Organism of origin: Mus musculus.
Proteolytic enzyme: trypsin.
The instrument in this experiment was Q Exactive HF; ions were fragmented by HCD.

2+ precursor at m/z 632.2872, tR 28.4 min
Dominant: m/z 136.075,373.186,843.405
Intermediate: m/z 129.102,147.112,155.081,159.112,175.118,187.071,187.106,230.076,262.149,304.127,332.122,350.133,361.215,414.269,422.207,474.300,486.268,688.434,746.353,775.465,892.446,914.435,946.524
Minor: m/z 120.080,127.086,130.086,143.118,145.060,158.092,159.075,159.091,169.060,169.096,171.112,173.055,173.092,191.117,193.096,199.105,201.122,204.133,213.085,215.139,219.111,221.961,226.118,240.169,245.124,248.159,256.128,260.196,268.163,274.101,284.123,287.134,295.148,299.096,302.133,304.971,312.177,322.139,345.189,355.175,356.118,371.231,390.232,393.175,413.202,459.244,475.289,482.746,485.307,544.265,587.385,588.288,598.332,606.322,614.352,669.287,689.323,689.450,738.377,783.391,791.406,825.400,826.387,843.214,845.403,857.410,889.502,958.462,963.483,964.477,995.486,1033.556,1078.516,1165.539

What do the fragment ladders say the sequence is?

Neutral mass 1262.560 Da (precursor m/z 632.2872, 2+).

The y series goes from the C-terminus, and its starting value is water plus a proton (19.018):
y1 175.118: +156.100 = R
y2 312.177: +137.059 = H
y3 459.244: +147.067 = F
y4 588.288: +129.044 = E
y6 746.353: +158.065 = perhaps A + S, or G + T (order unknown)
y7 843.405: +97.052 = P
y8 914.435: +71.030 = A
Final y -> MH+: 349.13 = perhaps W + Y (order unknown)

Series: b; read from: N-terminus; start: a proton (1.007):
b ion 187.071: +186.064 = perhaps W, or A + D, or E + G (order unknown)
b ion 350.133: +163.062 = Y

Result: <186.064>YAP<158.065>EFHR, incomplete where a mass is shown.

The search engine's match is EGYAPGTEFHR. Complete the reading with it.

186.064: EG, 186.064 by calculation
158.065: GT, 158.069 by calculation
The whole peptide comes to 1262.568 Da, against 1262.560 measured.

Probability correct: 0.99
What each peak is: {"y1 +R": 175.118, "y2 +H": 312.177, "y3 +F": 459.244, "y4 +E": 588.288, "y6 +GT": 746.353, "y7 +P": 843.405, "y7 2+": 422.207, "y8 +A": 914.435, "b2 +EG": 187.071, "b3 +Y": 350.133, "y1-NH3": 158.092, "y2-NH3": 295.148, "y7-H2O": 825.400, "y7-NH3": 826.387, "y7-H2O 2+": 413.202, "b2-H2O": 169.060, "b3-H2O": 332.122, "a2": 159.075, "a3": 322.139, "PG-CO internal": 127.086, "PG internal": 155.081, "AP internal": 169.096, "APG internal": 226.118, "PGT internal": 256.128, "immonium F": 120.080, "immonium Y": 136.075}